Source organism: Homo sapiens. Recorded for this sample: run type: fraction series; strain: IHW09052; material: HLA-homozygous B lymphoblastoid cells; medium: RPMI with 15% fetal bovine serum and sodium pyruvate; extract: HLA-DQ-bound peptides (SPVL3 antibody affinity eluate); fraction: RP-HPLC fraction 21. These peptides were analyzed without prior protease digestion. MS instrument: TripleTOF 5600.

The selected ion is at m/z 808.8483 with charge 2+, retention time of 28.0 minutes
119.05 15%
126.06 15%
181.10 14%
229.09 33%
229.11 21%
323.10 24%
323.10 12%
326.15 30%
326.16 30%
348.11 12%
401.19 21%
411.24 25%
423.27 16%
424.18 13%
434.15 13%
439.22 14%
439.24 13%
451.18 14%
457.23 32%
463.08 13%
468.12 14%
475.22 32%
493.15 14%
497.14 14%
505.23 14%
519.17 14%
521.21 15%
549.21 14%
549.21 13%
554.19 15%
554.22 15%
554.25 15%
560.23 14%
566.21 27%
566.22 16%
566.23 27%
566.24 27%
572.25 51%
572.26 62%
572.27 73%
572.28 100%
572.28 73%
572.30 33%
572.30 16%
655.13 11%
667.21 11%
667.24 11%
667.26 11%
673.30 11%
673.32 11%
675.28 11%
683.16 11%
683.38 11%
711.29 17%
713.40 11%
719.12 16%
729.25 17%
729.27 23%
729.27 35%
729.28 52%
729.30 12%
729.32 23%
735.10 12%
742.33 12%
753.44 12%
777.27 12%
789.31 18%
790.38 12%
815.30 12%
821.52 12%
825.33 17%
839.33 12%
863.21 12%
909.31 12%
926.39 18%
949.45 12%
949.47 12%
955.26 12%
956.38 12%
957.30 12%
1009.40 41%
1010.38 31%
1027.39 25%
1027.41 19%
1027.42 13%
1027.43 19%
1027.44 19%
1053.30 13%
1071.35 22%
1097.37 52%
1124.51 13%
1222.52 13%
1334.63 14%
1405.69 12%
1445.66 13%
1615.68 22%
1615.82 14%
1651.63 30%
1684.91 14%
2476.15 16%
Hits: {"(pyro)-QPENNYNTTPPMLD": 0.90}
Elemental formula: C69H101N17O26S
Calculated mass: 1615.6824 Da
Precursor error: -0.2 ppm
Backbone bonds with an ion: 5 of 13
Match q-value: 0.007
Protein match: Immunoglobulin heavy constant gamma 3 (IGHG3, P01860)
Taxon: Homo sapiens
Observed mass: 1615.682 Da
Matched peaks: 475.22: y4, 572.28: y5, 673.32: y6, 566.22: b5, 729.28: b6, 711.29: b6-H2O, 825.33: b7-H2O, 1027.41: b9-H2O, 1222.52: b11-NH3